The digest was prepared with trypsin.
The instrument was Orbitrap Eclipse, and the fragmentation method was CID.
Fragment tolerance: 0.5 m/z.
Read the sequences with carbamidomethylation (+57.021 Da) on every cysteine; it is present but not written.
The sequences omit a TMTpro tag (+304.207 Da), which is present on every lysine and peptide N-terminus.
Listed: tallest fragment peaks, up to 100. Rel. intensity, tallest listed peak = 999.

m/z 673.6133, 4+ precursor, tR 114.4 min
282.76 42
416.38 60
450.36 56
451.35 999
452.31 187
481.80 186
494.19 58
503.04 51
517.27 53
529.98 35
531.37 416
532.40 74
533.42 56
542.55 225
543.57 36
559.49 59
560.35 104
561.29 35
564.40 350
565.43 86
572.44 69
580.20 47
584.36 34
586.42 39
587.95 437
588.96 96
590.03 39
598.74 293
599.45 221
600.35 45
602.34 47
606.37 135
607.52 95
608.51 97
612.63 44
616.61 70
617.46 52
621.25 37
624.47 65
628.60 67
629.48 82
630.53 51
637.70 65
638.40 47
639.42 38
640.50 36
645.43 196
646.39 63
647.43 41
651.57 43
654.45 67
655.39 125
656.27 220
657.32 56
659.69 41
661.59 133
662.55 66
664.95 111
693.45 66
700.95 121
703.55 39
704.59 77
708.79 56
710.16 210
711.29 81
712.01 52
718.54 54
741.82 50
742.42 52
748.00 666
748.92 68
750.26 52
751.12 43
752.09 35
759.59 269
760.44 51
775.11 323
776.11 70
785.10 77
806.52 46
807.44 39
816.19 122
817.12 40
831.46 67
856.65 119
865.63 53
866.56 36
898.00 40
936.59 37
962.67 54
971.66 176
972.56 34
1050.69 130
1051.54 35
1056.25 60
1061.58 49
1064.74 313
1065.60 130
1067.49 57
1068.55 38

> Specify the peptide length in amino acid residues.
Length: 17 residues.

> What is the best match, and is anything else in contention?
ATEPQMVLFNLYDDWLK
Match confidence: 0.99
Lower-ranked matches: none in contention

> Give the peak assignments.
{"451.35": "y1", "587.95": "b8^2", "531.37": "b7^2", "564.40": "y2", "775.11": "b11^2", "1064.74": "b15^2", "759.59": "y9^2", "452.31": "y1 M+1", "971.66": "b14^2", "606.37": "b3", "661.59": "b9^2", "816.19": "y10^2", "856.65": "b12^2 or y11-H2O^2", "565.43": "y2 M+1", "831.46": "b5", "1061.58": "b7", "703.55": "b4"}

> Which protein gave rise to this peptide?
Pre-mRNA-processing-splicing factor 8 (PRPF8, Q6P2Q9), residues 1909 to 1925.

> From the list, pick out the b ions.
b3, b4, b5, b7, b8, b9, b11, b14 and b15.